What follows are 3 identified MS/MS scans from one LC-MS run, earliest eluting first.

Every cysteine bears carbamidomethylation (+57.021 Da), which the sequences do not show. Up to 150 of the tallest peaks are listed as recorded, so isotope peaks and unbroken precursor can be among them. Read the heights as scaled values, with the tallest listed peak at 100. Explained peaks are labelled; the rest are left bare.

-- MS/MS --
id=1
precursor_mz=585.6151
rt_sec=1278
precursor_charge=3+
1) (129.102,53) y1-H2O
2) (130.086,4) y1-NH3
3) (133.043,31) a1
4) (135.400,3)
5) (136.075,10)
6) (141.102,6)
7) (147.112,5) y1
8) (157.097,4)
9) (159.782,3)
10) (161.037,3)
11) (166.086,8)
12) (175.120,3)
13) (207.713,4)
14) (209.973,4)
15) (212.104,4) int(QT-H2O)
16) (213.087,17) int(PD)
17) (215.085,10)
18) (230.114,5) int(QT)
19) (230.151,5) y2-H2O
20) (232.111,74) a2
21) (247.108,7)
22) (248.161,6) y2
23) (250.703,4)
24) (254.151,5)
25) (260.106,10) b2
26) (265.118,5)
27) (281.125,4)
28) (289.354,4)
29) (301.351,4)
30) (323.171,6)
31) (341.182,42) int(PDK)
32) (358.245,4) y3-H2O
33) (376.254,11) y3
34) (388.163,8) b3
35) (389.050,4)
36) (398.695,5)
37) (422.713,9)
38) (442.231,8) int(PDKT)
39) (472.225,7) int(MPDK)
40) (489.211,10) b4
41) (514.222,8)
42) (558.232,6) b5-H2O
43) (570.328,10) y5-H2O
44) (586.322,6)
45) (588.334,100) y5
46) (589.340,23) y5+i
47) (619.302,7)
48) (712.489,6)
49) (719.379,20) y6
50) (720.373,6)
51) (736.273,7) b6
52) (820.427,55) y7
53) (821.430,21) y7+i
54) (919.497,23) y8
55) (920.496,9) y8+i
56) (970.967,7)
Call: CVQTSCVVTMPDKTK as its M+1 isotope
How sure: very strong
Formula: C71H124N20O25S3
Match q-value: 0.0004
Order taken from the database: C1-V2, S5-C6, P11-D12

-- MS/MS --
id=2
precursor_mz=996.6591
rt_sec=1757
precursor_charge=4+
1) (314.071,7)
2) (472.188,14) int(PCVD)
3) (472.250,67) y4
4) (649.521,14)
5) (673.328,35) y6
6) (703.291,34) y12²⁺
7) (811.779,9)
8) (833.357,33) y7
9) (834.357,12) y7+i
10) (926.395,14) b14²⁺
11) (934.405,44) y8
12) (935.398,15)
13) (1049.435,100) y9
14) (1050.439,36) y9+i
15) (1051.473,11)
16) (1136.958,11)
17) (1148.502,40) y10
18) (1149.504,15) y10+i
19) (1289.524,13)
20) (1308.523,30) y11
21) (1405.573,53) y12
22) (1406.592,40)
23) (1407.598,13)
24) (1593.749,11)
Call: TKQFCYKTCPYNMEYQECGSPCVDTCSNPEAR as its M+3 isotope
How sure: strong
Formula: C164H246N46O58S6
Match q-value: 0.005
Order taken from the database: T1-E14, Y15-S20, S27-N28, P29-R32

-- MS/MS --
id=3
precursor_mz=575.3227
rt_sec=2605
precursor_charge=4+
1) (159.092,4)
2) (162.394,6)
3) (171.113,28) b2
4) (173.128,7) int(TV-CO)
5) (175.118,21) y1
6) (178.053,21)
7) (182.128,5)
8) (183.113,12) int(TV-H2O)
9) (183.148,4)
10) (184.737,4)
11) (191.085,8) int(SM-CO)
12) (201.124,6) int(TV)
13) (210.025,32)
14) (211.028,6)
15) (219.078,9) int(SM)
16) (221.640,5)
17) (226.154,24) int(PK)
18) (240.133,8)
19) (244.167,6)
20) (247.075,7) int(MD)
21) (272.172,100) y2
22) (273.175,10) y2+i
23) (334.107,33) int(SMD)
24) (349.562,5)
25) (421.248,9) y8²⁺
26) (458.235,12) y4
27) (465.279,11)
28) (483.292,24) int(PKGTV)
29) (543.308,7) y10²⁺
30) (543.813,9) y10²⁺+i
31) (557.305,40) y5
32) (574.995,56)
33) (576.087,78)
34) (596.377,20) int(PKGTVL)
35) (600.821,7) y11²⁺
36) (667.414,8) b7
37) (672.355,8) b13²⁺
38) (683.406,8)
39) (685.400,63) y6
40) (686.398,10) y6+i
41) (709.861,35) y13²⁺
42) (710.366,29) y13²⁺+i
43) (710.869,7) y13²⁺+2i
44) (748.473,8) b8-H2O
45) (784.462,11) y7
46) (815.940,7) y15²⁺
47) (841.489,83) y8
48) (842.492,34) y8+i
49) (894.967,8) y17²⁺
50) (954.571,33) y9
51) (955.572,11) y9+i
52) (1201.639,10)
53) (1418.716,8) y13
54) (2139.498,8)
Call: VAIPKGTVLSMDMLGVKVGEPR as its M+1 isotope
How sure: very strong
Formula: C101H177N27O29S2
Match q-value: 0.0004
Order taken from the database: V1-A2, I3-K5, G6-T7, V8-L9, S10-M11, G19-E20

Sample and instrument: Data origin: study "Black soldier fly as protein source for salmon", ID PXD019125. The sample is from Salmo salar. The study tested how diets with graded levels of black soldier fly larvae meal or paste, replacing part of the protein of a fishmeal and plant protein control diet, affect gut health, immune response and the skin mucus proteome of pre-smolt Atlantic salmon. Seven diets (two controls, three larvae meal levels, two larvae paste levels) were fed to triplicate tanks for seven weeks, and skin mucus from three fish per diet was analysed by label-free proteomics. Recorded for this sample: material: skin mucus; time: 7 weeks of feeding. Proteins were cut into peptides with trypsin. Fragment spectra were generated by HCD and measured on Q Exactive.